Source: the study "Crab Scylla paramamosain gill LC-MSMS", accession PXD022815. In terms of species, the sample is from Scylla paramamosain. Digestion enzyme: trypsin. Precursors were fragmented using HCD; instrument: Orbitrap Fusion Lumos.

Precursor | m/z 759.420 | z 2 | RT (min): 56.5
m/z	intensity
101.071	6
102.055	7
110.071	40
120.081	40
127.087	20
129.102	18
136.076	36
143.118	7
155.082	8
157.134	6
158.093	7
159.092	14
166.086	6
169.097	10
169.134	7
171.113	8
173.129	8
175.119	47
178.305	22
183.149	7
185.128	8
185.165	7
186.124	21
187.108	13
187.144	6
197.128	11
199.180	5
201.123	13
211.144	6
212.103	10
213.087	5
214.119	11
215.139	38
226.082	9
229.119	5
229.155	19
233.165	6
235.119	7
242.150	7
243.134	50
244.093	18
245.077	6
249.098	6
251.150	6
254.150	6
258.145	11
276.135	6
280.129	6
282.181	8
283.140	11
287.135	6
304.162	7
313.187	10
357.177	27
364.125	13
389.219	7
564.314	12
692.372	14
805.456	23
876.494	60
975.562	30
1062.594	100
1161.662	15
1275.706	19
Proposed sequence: LENVSVALQFLER
Conf.: very strong
PTMs: none; Elemental formula: C68H112N18O21; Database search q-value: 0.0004; Protein: Calponin-homology (CH) domain-containing protein (O3P69_012876, A0AAW0TUK1); Organism: Scylla paramamosain; Measured neutral mass: 1516.825 Da; Order not fixed by the main ion series: L1-E2, F10-L11
Matched peaks: 101.071 is immonium Q, 102.055 is immonium E, 120.081 is immonium F, 143.118 is int. VA-CO, 157.134 is int. AL-CO, 158.093 is y1-NH3, 169.097 is int. VS-H2O, 171.113 is int. VA, 175.119 is y1, 185.128 is int. AL, 186.124 is int. NV-CO, 187.108 is int. VS, 214.119 is int. NV, 215.139 is a2, 226.082 is int. EN-H2O, 242.150 is int. LQ, 243.134 is b2, 244.093 is int. EN, 258.145 is int. SVA, 276.135 is int. QF, 287.135 is y2-NH3, 304.162 is y2, 313.187 is int. ALQ, 357.177 is b3, 389.219 is int. LQF, 564.314 is y4, 692.372 is y5, 805.456 is y6, 876.494 is y7, 975.562 is y8, 1062.594 is y9, 1161.662 is y10, 1275.706 is y11